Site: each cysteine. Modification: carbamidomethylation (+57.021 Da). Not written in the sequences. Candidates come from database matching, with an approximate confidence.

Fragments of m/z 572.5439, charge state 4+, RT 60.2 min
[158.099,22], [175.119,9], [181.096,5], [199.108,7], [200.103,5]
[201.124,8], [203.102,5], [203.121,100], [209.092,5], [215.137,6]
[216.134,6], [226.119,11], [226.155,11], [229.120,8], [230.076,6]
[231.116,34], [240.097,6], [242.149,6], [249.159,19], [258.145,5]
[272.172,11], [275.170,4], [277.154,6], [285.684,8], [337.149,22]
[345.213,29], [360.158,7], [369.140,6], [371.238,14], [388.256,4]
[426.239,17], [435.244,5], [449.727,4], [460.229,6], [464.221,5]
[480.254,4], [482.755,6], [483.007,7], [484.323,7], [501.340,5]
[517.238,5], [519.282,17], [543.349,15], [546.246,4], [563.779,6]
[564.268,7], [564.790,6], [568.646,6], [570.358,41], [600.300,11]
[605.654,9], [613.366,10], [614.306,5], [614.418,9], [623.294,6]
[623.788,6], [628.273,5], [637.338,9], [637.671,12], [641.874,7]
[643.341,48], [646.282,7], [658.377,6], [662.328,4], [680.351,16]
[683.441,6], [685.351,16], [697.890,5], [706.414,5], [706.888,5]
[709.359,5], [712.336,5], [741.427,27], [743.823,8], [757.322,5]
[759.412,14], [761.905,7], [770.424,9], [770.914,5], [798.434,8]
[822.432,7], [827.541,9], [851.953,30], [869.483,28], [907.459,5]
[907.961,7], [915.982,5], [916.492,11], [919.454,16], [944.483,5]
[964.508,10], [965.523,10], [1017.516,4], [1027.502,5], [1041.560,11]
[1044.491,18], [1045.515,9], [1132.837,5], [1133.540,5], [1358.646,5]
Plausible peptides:
  MVEPQYQELKNDEIPKPTK | confident
Modified residues: none; Theoretical neutral mass: 2286.1566 Da; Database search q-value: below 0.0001
Fragment matches: 345.213 y3, 570.358 y5, 285.684 y5^2, 683.441 y6, 1041.560 y9, 641.874 y11^2, 770.424 y13^2, 851.953 y14^2, 915.982 y15^2, 964.508 y16^2, 643.341 y16^3, 482.755 y16^4, 231.116 b2, 360.158 b3, 761.905 y13-17^2, 203.121 a2, 517.238 internal PQYQ, 646.282 internal PQYQE, 483.007 y16^4 M+1

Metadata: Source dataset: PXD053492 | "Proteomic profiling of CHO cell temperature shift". The sample was prepared from Cricetulus griseus. Protein cleavage by trypsin. Instrument: Orbitrap Eclipse (fragmentation by HCD).